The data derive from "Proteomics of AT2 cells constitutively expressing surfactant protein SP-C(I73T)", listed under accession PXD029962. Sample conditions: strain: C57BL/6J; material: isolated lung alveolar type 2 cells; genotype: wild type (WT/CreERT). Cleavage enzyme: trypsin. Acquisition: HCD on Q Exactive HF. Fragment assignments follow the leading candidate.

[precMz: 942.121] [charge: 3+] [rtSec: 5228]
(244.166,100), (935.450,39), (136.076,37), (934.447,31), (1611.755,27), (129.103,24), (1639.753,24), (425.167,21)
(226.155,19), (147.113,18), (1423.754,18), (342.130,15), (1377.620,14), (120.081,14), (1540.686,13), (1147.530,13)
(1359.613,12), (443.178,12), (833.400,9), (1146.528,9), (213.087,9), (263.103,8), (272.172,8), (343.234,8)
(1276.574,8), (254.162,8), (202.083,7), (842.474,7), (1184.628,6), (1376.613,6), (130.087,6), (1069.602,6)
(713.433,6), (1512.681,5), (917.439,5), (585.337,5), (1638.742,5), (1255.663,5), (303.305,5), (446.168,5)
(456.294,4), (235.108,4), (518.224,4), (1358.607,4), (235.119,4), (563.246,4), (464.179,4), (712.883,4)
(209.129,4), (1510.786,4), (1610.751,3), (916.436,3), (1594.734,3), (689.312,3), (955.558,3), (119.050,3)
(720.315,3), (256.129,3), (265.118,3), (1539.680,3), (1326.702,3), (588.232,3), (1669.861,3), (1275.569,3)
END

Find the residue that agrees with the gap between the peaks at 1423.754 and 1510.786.
For a gap of 87.032, the match is serine (S), with residue mass 87.032.

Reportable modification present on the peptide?
No, there is none to report.

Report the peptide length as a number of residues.
Residues: 27.

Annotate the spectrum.
y2 +PR at 272.172, y4 +AL at 456.294, y5 +E at 585.337, y6 +K at 713.433, y7 +E at 842.474, y8 +I at 955.558, y9 +N at 1069.602, y10 +D at 1184.628, y11 +A at 1255.663, y12 +A at 1326.702, y13 +P at 1423.754, y14 +S at 1510.786, b2 +FD at 263.103, b4 +SN at 464.179, b5 +V at 563.246, y2-H2O at 254.162, b4-H2O at 446.168, a2 at 235.108, immonium F at 120.081

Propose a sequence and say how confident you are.
FDSNVSGQSSFGTSPAADNIEKEALPR
Probability: 99%

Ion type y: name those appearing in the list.
y2, y4, y5, y6, y7, y8, y9, y10, y11, y12, y13 and y14.

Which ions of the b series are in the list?
b2, b4 and b5.

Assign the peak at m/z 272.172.
Identity of m/z 272.172: y2 - the last 2 residues (PR), charge 1+.